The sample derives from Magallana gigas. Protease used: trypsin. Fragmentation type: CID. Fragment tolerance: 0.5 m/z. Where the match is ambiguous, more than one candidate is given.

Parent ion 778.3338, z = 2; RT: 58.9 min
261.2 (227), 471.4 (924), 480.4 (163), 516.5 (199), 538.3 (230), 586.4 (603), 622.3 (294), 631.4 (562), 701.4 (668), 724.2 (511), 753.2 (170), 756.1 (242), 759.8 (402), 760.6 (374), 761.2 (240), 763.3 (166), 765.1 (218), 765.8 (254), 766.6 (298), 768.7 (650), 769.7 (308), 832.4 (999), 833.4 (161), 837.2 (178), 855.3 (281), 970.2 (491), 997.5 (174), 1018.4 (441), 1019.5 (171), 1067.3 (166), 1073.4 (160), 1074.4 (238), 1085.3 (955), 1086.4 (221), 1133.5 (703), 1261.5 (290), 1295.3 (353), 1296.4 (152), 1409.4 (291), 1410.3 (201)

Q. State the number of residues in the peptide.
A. Its length is 12 residues.

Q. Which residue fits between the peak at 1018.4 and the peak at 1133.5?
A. The match is aspartate (D): gap 115.1, residue mass 115.0.

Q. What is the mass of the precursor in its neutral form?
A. 1554.653 Da, found by subtracting 1.00728 from the m/z and multiplying the difference by 2.

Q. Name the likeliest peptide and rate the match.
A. MYQDWMDDPINK, 0.99

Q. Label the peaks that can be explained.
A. 261.2 y2, 471.4 y4, 538.3 b4, 586.4 y5, 622.3 y10-H2O^2, 631.4 y10^2, 701.4 y6, 724.2 b5, 832.4 y7, 833.4 y7 isotope, 837.2 b6-H2O, 855.3 b6, 970.2 b7, 1018.4 y8, 1019.5 y8 isotope, 1067.3 b8-H2O, 1085.3 b8, 1086.4 b8 isotope, 1133.5 y9, 1261.5 y10, 1295.3 b10, 1296.4 b10 isotope, 1409.4 b11, 1410.3 b11 isotope

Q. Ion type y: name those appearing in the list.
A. y2, y4, y5, y6, y7, y8, y9 and y10.

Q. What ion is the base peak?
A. Peak at m/z 832.4, assigned y7: the last 7 residues (MDDPINK), charge 1+.